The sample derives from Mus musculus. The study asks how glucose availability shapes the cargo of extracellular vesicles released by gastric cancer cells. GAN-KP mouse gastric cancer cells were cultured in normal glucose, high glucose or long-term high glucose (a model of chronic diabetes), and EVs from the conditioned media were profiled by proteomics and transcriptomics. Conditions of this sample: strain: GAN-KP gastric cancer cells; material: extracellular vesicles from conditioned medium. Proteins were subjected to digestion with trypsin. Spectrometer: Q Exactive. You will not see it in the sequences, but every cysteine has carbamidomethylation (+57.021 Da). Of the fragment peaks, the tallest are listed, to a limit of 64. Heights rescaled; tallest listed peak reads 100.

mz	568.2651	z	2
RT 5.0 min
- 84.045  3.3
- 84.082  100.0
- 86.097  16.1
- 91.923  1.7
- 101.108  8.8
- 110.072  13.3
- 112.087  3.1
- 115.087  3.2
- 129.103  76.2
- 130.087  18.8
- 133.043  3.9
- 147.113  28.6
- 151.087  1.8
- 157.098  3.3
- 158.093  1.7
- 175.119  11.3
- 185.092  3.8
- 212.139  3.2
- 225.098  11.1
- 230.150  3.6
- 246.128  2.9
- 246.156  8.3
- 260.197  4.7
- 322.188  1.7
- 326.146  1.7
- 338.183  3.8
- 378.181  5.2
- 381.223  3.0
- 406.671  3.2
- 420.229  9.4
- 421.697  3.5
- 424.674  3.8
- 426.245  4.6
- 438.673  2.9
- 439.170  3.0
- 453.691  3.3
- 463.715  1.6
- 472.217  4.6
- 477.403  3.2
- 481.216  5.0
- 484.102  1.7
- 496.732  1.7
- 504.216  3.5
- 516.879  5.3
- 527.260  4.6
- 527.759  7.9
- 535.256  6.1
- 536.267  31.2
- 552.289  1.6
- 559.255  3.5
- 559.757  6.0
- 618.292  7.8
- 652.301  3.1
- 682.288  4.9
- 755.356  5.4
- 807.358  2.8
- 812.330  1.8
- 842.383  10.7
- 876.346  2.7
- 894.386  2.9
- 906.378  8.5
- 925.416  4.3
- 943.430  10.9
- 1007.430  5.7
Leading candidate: KTSHM[Oxidation]DCIK [almost certain, 99%]
Modified residues: oxidation on M5; Mass error: -0.5 ppm; Explained intensity: 77%; From protein: Serotransferrin (TF, Q29443); Residues the ladder does not order: S3-H4
Fragment ions:
84.082	immonium K-NH3
86.097	immonium L/I
101.108	a_1
110.072	immonium H
129.103	y_1-H2O
130.087	y_1-NH3
133.043	immonium C(cam)
147.113	y_1
212.139	b_2-H2O
230.150	b_2
260.197	y_2
326.146	int(TSH)
420.229	y_3
421.697	y_7-CH4SO++
438.673	b_7++
439.170	b_7++ 13C
453.691	y_7++
472.217	y_8-CH4SO++
504.216	y_8++
535.256	y_4
536.267	parent-CH4SO++
559.255	parent-H2O++
559.757	parent-NH3++
618.292	y_5-CH4SO
682.288	y_5
755.356	y_6-CH4SO
842.383	y_7-CH4SO
876.346	b_7
906.378	y_7
925.416	b_8-CH4SO
943.430	y_8-CH4SO
1007.430	y_8